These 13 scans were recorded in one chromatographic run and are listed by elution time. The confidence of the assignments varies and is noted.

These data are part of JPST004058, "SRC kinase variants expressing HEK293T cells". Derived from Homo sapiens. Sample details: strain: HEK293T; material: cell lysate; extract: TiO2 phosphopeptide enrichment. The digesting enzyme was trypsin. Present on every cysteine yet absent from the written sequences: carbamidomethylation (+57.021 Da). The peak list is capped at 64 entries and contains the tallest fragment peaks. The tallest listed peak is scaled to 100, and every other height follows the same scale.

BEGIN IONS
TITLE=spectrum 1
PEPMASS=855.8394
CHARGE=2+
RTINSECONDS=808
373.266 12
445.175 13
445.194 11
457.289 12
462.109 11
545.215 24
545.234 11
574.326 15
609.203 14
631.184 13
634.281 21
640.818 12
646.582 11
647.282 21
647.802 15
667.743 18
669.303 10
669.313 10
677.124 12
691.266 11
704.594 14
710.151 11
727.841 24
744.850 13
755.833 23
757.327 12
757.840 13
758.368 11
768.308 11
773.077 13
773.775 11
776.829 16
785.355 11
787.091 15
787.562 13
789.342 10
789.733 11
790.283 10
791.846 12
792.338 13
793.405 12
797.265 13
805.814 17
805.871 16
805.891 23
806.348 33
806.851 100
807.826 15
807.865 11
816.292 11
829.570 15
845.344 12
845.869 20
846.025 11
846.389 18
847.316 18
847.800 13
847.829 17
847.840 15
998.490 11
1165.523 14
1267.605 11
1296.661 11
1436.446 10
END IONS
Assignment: unassigned

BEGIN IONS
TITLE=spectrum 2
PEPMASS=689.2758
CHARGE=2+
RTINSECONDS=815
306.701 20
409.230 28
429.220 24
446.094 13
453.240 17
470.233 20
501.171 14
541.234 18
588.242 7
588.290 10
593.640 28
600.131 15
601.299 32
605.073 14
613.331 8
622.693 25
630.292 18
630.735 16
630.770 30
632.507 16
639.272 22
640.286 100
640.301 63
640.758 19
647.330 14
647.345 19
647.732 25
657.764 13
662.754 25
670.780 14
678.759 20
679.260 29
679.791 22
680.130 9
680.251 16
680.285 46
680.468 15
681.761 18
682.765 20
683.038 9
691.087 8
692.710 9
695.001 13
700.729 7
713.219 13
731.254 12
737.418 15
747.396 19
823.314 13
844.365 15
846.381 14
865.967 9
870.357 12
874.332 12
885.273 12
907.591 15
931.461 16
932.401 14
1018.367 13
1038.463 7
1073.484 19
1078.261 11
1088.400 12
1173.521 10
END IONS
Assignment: SDY(+79.97)DGIGSRGDR (0.90)
Protein's organism: Homo sapiens; Residues whose order the peaks leave open: S1-D2, D4-I6, G7-G10, D11-R12
Ion assignments:
| m/z | ion |
|---|---|
| 647.330 | y6 |
| 588.242 | y10^2+ |
| 446.094 | b3 |
| 1088.400 | b10 |
| 630.292 | y6-NH3 |
| 600.131 | b5-H2O |
| 713.219 | b6-H2O |
| 640.286 | prec-H3PO4^2+ |

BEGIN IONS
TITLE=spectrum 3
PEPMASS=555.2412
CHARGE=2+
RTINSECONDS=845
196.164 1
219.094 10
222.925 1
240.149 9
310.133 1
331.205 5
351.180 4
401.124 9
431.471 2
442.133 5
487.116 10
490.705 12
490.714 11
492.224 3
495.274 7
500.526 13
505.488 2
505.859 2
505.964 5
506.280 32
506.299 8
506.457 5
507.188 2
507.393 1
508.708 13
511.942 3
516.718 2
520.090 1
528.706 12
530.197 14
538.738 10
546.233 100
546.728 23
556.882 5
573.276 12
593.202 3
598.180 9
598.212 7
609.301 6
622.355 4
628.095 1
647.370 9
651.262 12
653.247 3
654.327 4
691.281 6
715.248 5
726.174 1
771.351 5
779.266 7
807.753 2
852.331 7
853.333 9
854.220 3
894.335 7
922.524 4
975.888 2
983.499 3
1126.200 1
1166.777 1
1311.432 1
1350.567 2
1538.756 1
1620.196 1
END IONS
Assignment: EKY(+79.97)DYVGR (0.95)
Protein's organism: Homo sapiens; Residues whose order the peaks leave open: D4-Y5, V6-R8
Ion assignments:
| m/z | ion |
|---|---|
| 609.301 | y5 |
| 852.331 | y6 |
| 490.714 | y7^2+ |
| 779.266 | b5 |
| 546.233 | prec-H2O^2+ |
| 546.728 | prec-NH3^2+ |

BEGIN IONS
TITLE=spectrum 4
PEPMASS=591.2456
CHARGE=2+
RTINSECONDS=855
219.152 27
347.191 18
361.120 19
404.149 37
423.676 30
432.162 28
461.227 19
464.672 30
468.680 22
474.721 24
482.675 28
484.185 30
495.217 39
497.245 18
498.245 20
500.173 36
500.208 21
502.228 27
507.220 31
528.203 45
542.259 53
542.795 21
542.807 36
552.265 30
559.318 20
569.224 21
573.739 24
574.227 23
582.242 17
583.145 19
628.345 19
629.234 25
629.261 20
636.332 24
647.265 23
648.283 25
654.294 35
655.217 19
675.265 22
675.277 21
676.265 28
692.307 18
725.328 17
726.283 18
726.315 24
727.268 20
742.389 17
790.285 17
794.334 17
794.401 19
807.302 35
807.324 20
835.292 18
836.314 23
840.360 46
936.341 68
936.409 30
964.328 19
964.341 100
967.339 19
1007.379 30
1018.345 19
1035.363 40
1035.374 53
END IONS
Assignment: Y(+79.97)RGAFCEAK (0.99)
Residues whose order the peaks leave open: Y1-G3
Ion assignments:
| m/z | ion |
|---|---|
| 347.191 | y3 |
| 507.220 | y4 |
| 654.294 | y5 |
| 725.328 | y6 |
| 528.203 | b4 |
| 675.265 | b5 |
| 835.292 | b6 |
| 964.341 | b7 |
| 482.675 | b7^2+ |
| 1035.374 | b8 |
| 1018.345 | b8-NH3 |
| 807.302 | a6 |
| 936.341 | a7 |
| 1007.379 | a8 |
| 542.259 | prec-H3PO4^2+ |
| 582.242 | prec-H2O^2+ |
| 361.120 | int CEA |

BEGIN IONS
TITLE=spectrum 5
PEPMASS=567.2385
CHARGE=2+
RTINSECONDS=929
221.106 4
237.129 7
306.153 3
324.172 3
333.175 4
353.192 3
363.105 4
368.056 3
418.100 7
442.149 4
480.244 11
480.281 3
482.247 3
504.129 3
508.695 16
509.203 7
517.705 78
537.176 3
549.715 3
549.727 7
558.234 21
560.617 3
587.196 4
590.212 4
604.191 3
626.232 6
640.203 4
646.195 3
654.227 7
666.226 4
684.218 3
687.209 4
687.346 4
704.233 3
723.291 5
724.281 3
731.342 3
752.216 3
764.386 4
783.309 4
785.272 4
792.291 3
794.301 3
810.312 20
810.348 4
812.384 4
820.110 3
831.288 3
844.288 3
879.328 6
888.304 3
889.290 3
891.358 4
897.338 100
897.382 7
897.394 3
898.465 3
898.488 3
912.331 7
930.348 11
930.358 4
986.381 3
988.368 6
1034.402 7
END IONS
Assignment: VHSSY(+79.97)FEGK (0.99)
Protein's organism: Homo sapiens; Residues whose order the peaks leave open: S4-Y5, G8-K9
Ion assignments:
| m/z | ion |
|---|---|
| 333.175 | y3 |
| 480.244 | y4 |
| 810.312 | y6 |
| 897.338 | y7 |
| 1034.402 | y8 |
| 517.705 | y8^2+ |
| 324.172 | b3 |
| 654.227 | b5 |
| 930.348 | b7 |
| 792.291 | y6-H2O |
| 879.328 | y7-H2O |
| 508.695 | y8-H2O^2+ |
| 306.153 | b3-H2O |
| 912.331 | b7-H2O |
| 626.232 | a5 |
| 558.234 | prec-H2O^2+ |
| 418.100 | int SSY(+79.97) |

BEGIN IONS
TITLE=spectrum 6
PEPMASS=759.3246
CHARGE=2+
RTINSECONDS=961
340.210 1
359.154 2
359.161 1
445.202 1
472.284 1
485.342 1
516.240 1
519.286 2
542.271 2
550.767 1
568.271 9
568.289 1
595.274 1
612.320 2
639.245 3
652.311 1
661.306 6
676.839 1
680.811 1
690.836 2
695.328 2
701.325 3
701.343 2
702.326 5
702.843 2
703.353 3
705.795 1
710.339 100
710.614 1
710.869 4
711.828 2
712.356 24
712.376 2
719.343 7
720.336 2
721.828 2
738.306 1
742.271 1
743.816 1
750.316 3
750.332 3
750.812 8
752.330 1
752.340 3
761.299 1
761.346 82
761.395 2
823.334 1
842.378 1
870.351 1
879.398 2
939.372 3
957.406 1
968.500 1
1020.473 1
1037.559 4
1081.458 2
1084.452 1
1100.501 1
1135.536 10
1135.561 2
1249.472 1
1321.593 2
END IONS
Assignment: RLS(+79.97)SDCSVTQER (0.50); alternatively RLSS(+79.97)DCSVTQER (0.05)
Ion assignments for the leading candidate:
| m/z | ion |
|---|---|
| 879.398 | y7 |
| 1081.458 | y9 |
| 639.245 | b5 |
| 516.240 | y4-NH3 |
| 710.339 | prec-H3PO4^2+ |
| 750.316 | prec-H2O^2+ |
| 750.812 | prec-NH3^2+ |
| 359.154 | int TQE |

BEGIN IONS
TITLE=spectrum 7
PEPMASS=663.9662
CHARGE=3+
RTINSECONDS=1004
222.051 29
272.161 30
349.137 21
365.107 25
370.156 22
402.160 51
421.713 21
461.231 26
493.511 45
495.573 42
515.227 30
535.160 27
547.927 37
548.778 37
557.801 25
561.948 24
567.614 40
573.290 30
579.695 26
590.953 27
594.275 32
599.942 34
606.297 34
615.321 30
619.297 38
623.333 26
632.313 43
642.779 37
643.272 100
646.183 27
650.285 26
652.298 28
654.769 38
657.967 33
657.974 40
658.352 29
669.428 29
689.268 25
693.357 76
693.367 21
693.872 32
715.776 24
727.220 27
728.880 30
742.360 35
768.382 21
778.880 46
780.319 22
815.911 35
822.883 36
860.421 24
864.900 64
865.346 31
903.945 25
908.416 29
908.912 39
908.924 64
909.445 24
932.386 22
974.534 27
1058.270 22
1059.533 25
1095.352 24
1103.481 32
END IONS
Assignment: SSSSSAAS(+79.97)DTATSTQRPLR (0.80)
Ion assignments:
| m/z | ion |
|---|---|
| 669.428 | y5 |
| 623.333 | y11^2+ |
| 742.360 | y13^2+ |
| 864.900 | y16^2+ |
| 908.416 | y17^2+ |
| 349.137 | b4 |
| 693.357 | y13-H3PO4^2+ |
| 728.880 | y14-H3PO4^2+ |
| 815.911 | y16-H3PO4^2+ |
| 727.220 | b8-H2O |
| 657.967 | prec-H2O^3+ |
| 908.912 | y17^2+ M+1 |

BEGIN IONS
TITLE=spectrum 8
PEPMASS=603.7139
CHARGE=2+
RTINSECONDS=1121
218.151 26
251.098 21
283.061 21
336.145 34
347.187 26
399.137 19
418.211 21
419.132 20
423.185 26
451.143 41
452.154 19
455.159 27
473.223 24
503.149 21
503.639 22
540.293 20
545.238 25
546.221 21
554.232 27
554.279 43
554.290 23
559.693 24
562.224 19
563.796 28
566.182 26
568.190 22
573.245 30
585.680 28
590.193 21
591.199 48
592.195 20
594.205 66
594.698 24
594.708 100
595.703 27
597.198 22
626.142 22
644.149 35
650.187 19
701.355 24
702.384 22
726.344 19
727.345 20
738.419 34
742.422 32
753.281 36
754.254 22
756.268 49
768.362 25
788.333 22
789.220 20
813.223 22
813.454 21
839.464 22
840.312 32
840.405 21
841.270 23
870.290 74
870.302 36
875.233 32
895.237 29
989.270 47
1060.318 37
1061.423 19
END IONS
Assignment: unidentified

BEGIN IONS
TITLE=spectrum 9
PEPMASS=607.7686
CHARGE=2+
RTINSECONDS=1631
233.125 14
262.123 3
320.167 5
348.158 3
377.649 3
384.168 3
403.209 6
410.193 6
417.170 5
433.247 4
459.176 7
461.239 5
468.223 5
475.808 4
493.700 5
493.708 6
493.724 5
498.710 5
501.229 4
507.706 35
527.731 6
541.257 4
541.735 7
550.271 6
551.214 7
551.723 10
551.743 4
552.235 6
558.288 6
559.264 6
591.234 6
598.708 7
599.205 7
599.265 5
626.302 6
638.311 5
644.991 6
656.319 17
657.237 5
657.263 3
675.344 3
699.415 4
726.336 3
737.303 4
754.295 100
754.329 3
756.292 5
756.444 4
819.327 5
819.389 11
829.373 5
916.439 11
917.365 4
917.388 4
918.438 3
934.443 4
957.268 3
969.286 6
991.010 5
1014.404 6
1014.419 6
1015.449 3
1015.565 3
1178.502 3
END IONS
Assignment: LSPYPSS(+79.97)PMR (0.85); alternatively LSPYPS(+79.97)SPMR (0.15)
Protein's organism: Homo sapiens; Residues whose order the peaks leave open: S6-S7, P8-R10
Ion assignments for the leading candidate:
| m/z | ion |
|---|---|
| 403.209 | y3 |
| 657.237 | y5 |
| 754.295 | y6 |
| 377.649 | y6^2+ |
| 459.176 | y7^2+ |
| 1014.404 | y8 |
| 507.706 | y8^2+ |
| 551.214 | y9^2+ |
| 461.239 | b4 |
| 558.288 | b5 |
| 559.264 | y5-H3PO4 |
| 656.319 | y6-H3PO4 |
| 410.193 | y7-H3PO4^2+ |
| 916.439 | y8-H3PO4 |

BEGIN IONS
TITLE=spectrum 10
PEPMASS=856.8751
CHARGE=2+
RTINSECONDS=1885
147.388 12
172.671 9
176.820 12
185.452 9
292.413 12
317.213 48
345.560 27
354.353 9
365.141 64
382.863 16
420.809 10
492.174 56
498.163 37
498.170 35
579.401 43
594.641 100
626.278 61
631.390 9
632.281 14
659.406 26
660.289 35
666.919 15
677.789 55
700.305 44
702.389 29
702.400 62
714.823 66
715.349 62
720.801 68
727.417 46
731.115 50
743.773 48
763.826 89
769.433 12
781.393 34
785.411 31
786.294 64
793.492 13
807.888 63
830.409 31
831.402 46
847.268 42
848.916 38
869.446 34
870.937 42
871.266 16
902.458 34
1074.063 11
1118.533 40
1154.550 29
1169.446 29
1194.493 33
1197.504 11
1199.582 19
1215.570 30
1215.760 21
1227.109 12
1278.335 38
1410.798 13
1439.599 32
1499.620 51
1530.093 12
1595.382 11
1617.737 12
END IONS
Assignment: SVSGS(+79.97)PESDELQELR (0.85)
Protein's organism: Homo sapiens; Residues whose order the peaks leave open: S1-V2, G4-S5, E7-S8, D9-R15
Ion assignments:
| m/z | ion |
|---|---|
| 902.458 | y7 |
| 1118.533 | y9 |
| 1215.570 | y10 |
| 1439.599 | y12 |
| 763.826 | y13^2+ |
| 498.163 | b5 |
| 769.433 | y6-H2O |
| 714.823 | y13-H3PO4^2+ |
| 626.278 | b7-H3PO4 |
| 807.888 | prec-H3PO4^2+ |

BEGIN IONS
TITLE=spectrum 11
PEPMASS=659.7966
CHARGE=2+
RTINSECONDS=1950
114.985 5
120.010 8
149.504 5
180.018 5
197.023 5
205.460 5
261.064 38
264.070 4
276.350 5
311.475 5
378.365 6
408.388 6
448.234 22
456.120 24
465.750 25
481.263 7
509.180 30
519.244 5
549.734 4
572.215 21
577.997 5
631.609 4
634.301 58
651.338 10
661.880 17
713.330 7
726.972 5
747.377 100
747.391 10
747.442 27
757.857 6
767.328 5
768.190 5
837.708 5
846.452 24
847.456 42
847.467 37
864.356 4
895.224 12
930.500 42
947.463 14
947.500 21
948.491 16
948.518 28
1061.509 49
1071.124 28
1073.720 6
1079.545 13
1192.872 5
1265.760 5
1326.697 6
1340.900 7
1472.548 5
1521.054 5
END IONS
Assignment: Y(+79.97)QTVIADICR (0.98)
Protein's organism: Homo sapiens; Residues whose order the peaks leave open: Y1-Q2, A6-D7, I8-R10
Ion assignments:
| m/z | ion |
|---|---|
| 448.234 | y3 |
| 634.301 | y5 |
| 747.377 | y6 |
| 846.452 | y7 |
| 947.500 | y8 |
| 572.215 | b4 |
| 456.120 | b3-NH3 |

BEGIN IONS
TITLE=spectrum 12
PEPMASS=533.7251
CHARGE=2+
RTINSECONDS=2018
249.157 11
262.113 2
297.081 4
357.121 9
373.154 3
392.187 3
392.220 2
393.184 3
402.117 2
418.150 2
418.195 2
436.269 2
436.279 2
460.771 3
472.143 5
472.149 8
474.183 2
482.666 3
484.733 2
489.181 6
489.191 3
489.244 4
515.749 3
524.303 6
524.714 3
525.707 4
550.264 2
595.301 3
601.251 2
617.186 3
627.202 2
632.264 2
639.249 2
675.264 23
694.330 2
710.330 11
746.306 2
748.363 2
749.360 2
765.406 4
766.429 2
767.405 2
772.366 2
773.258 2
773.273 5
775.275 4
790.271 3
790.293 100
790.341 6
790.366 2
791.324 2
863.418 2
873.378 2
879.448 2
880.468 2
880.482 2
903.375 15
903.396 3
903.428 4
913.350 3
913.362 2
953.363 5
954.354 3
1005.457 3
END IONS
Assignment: YLDWAY(+79.97)R (0.99)
Protein's organism: Homo sapiens; Residues whose order the peaks leave open: Y6-R7
Ion assignments:
| m/z | ion |
|---|---|
| 418.150 | y2 |
| 489.181 | y3 |
| 675.264 | y4 |
| 790.293 | y5 |
| 903.375 | y6 |
| 392.187 | b3 |
| 773.258 | y5-NH3 |
| 249.157 | a2 |
| 484.733 | prec-H3PO4^2+ |
| 524.714 | prec-H2O^2+ |
| 373.154 | int DWA |

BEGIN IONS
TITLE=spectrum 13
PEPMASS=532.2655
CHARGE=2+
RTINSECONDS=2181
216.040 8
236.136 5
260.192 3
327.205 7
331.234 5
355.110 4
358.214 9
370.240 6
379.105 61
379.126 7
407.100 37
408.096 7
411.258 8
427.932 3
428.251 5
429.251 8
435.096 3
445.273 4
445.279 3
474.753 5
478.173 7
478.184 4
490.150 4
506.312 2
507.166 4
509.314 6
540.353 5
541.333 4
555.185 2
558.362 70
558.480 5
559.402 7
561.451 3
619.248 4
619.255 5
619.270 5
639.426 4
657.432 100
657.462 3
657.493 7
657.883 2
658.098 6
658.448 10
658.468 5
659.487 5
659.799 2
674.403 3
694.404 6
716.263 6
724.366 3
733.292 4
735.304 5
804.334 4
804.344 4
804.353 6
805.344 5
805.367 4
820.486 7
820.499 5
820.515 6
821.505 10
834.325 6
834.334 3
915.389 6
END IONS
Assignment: Y(+79.97)YVLNALK (0.95)
Protein's organism: Homo sapiens; Residues whose order the peaks leave open: L7-K8
Ion assignments:
| m/z | ion |
|---|---|
| 260.192 | y2 |
| 331.234 | y3 |
| 445.279 | y4 |
| 558.362 | y5 |
| 657.432 | y6 |
| 820.499 | y7 |
| 407.100 | b2 |
| 619.255 | b4 |
| 733.292 | b5 |
| 804.334 | b6 |
| 428.251 | y4-NH3 |
| 541.333 | y5-NH3 |
| 716.263 | b5-NH3 |
| 216.040 | a1 |
| 379.105 | a2 |
| 478.173 | a3 |
| 327.205 | int VLN |